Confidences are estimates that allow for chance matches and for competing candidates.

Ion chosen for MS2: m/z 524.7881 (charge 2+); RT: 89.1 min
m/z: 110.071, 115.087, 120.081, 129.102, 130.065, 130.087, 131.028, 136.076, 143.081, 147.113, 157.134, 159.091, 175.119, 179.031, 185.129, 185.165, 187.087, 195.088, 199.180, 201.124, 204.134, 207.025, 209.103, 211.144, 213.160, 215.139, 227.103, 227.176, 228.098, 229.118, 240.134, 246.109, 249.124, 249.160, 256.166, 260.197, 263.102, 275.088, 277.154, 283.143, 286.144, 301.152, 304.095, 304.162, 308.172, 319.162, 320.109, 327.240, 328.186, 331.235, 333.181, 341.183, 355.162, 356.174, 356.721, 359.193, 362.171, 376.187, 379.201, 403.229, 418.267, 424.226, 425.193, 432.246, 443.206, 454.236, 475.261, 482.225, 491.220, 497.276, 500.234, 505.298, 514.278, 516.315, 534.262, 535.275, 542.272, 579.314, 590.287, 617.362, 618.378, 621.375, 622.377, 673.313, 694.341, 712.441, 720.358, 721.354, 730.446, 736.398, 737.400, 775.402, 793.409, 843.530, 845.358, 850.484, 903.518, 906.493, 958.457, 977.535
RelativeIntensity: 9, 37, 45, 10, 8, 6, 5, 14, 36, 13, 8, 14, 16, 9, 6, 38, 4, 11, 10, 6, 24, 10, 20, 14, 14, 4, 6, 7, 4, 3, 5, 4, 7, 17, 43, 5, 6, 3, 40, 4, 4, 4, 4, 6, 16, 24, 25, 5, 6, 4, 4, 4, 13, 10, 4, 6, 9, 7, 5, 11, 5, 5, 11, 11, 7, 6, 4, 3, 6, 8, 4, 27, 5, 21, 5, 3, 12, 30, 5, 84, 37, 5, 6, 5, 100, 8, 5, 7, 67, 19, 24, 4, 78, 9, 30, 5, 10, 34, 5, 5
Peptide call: AALVDFLDGK, confident
PTMs: none
Molecular formula: C48H77N11O15
Calculated mass: 1047.5601 Da
Precursor mass error: +1.5 ppm
Matched intensity: 36%
Backbone bonds with an ion: 9 of 9
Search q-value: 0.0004
Observed mass: 1047.562 Da
Residues whose order the peaks leave open: none
Peak assignments:
a2	115.09
imm F	120.08
y1-H2O	129.10
y1-NH3	130.09
b2	143.08
y1	147.11
y2	204.13
b3	256.17
y3-H2O	301.15
y3	319.16
int. LVD	328.19
int. VDF	362.17
int. DFL	376.19
y4	432.25
y5	579.31
y6	694.34
y7-H2O	775.40
y7	793.41
y8	906.49
y9	977.54
Looks chimeric with: GC(mmts)ILTLVER (2+, m/z 525.28): y1 175.12, b2 207.03, y2 304.16, b3 320.11, y3 403.23, y4 516.32, y5 617.36, y6 730.45, y7 843.53

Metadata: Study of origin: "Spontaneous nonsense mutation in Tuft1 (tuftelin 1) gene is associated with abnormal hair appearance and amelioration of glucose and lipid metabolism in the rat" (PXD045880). The sample was obtained from Rattus norvegicus. The sample: strain: BXH6 recombinant inbred; material: liver; genotype: Tuft1 nonsense mutant. Protease used: trypsin. The instrument was Orbitrap Exploris 480, and the fragmentation method was HCD.